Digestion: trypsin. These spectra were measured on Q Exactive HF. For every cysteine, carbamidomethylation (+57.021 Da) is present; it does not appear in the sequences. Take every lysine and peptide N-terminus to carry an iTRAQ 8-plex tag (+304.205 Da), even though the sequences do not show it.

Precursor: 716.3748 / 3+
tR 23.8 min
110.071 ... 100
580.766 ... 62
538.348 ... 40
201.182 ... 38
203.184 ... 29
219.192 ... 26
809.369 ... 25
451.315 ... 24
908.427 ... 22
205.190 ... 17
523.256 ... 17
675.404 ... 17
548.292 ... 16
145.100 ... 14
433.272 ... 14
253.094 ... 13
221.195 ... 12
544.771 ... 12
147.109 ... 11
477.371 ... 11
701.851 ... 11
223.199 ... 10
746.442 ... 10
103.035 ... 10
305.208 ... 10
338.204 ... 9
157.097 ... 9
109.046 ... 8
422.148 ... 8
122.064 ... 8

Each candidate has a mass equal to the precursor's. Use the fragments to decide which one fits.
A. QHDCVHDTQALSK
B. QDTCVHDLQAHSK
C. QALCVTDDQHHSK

B, that is, QDTCVHDLQAHSK. A count of matched b and y ions gives 3 for A, 11 for B and 5 for C.

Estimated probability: 99%
Annotated peaks:
* 451.315 = y1
* 538.348 = y2
* 675.404 = y3
* 338.204 = y3 2+
* 746.442 = y4
* 433.272 = b1
* 548.292 = b2
* 809.369 = b4
* 908.427 = b5
* 523.256 = b6 2+
* 580.766 = b7 2+
* 110.071 = H immonium
* 305.208 = whole tag